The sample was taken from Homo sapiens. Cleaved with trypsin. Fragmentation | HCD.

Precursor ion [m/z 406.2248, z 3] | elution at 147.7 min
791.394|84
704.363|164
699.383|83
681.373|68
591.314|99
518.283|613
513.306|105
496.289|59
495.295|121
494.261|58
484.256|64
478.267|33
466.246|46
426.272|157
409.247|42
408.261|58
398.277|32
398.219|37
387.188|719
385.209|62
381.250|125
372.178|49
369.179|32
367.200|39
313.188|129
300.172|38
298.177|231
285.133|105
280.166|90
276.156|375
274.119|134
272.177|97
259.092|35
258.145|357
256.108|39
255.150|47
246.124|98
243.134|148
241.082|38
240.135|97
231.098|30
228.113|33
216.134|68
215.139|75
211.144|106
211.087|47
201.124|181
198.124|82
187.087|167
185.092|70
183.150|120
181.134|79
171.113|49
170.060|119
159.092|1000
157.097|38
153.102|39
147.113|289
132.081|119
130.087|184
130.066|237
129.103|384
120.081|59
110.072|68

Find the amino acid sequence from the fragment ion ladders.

Precursor record: m/z 406.2248 | charge 3+ | neutral mass 1215.653 Da.

y series, C-terminal residue first, counted from water plus a proton (19.018):
y1 147.113: +128.095 = K
y2 276.156: +129.043 = E
y4 518.283: +242.127 = tentatively E + L/I, or K + N, order unknown
y5 704.363: +186.080 = W
y6 791.394: +87.031 = S
MH+ exceeds the last y ion by 425.27, corresponding to a gap (residues unknown)

b series read N-terminus first; origin at a proton (1.007):
b2 216.134: +215.127 = tentatively K + S, order unknown
b3 313.188: +97.054 = P
b4 426.272: +113.084 = L/I
b5 513.306: +87.034 = S
b6 699.383: +186.077 = W

That gives {215.127}PLSW{242.127}EK; these steps do not settle the rest. Leu and Ile weigh the same, so both are written L.

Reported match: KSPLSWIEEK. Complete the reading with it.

The gap of 215.127 is KS, calculated 215.127.
The gap of 242.127 is IE, calculated 242.127.
Calculated mass 1215.650 Da; observed 1215.653 Da.

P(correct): 99%
Assignments:
y1-H2O 129.103
y1-NH3 130.087
y1 147.113
b3 2+ 157.097
immonium W 159.092
PL-CO internal 183.150
SP internal 185.092
b2-H2O 198.124
LS internal 201.124
PL internal 211.144
IE-CO internal 215.139
b2 216.134
EE-CO internal 231.098
EE-H2O internal 241.082
IE internal 243.134
SW-CO internal 246.124
SW-H2O internal 256.108
y2-H2O 258.145
EE internal 259.092
WI-CO internal 272.177
SW internal 274.119
y2 276.156
SPL-H2O internal 280.166
SPL internal 298.177
WI internal 300.172
b3 313.188
IEE internal 372.178
SPLS internal 385.209
y3-H2O 387.188
a4 398.277
b4-H2O 408.261
b4-NH3 409.247
b4 426.272
PLSW internal 484.256
b5-H2O 495.295
b5 513.306
y4 518.283
b6-H2O 681.373
b6 699.383
y5 704.363
y6 791.394